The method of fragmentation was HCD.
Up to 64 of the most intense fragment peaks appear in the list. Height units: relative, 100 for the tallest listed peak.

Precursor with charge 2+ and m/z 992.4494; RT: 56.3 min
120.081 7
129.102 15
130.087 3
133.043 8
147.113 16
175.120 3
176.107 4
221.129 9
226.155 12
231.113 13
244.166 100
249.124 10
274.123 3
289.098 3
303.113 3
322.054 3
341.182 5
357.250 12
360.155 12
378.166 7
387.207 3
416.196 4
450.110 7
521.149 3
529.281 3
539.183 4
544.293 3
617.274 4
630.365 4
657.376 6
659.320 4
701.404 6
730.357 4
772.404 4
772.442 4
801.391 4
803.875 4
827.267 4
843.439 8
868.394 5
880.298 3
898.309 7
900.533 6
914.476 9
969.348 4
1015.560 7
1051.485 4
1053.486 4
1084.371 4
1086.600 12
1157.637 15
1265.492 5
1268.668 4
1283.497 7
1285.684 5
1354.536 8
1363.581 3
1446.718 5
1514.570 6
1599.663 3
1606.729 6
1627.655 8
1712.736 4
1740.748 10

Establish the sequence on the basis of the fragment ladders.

With m/z 992.4494 and charge 2+, the precursor has a neutral mass of 1982.884 Da.

From the C-terminus, the y series, with water plus one proton (19.018) as its origin:
y1 147.113: +128.095 = K
y2 244.166: +97.053 = P
y3 357.250: +113.084 = L/I
y5 630.365: +273.115 = a gap that fits C(+57.02) + L/I, or S + W (order open)
y6 701.404: +71.039 = A
y7 772.442: +71.038 = A
y8 900.533: +128.091 = K
y9 1015.560: +115.027 = D
y10 1086.600: +71.040 = A
y11 1157.637: +71.037 = A
y13 1446.718: +289.081 = a gap that fits C(+57.02) + E (order open)
y14 1606.729: +160.011 = C(+57.02)
Last y -> MH+ (whole peptide): 377.16 = an unassigned stretch

b series, N-terminal residue first, counted from a proton (1.007):
b2 249.124: +248.117 = a gap that fits F + T (order open)
b3 378.166: +129.042 = E
b(n) 827.267: +449.101 = an unassigned stretch
b(n) 898.309: +71.042 = A
b(n) 969.348: +71.039 = A
b(n) 1084.371: +115.023 = D
b(n) 1283.497: +199.126 = a gap that fits A + K (order open)
b(n) 1354.536: +71.039 = A
b(n) 1514.570: +160.034 = C(+57.02)
b(n) 1627.655: +113.085 = L/I
b(n) 1740.748: +113.093 = L/I
Last b ion to whole peptide (MH+, less water): 225.13 = a gap that fits K + P (order open)

These steps get as far as <248.117>EC[Carbamidomethyl]<289.081>AADKAAC[Carbamidomethyl]LLPK, leaving the gaps open. Each L may be isoleucine.

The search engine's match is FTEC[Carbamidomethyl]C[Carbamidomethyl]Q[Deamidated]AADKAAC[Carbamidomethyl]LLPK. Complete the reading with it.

248.117 Da is FT, whose residues add up to 248.116.
289.081 Da is C[Carbamidomethyl]Q[Deamidated], whose residues add up to 289.073.
The peptide's calculated mass is 1982.890 Da.

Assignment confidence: confident
Fragment assignments: 120.081 is immonium F, 129.102 is y_1-H2O, 130.087 is y_1-NH3, 133.043 is immonium C(cam), 147.113 is y_1, 221.129 is a_2, 226.155 is y_2-H2O, 231.113 is b_2-H2O, 244.166 is y_2, 249.124 is b_2, 274.123 is int(C[Carbamidomethyl]L), 303.113 is int(AAC[Carbamidomethyl]), 357.250 is y_3, 360.155 is b_3-H2O, 378.166 is b_3, 387.207 is int(C[Carbamidomethyl]LL), 416.196 is int(AAC[Carbamidomethyl]L), 450.110 is int(EC[Carbamidomethyl]C[Carbamidomethyl]), 521.149 is int(C[Carbamidomethyl]C[Carbamidomethyl]Q[Deamidated]A), 630.365 is y_5, 701.404 is y_6, 772.442 is y_7, 803.875 is y_14 2+, 827.267 is b_6, 868.394 is y_15 2+, 880.298 is b_7-H2O, 898.309 is b_7, 900.533 is y_8, 969.348 is b_8, 1015.560 is y_9, 1084.371 is b_9, 1086.600 is y_10, 1157.637 is y_11, 1265.492 is b_11-H2O, 1268.668 is y_12-H2O, 1283.497 is b_11, 1354.536 is b_12, 1446.718 is y_13, 1514.570 is b_13, 1599.663 is a_14, 1606.729 is y_14, 1627.655 is b_14, 1712.736 is a_15, 1740.748 is b_15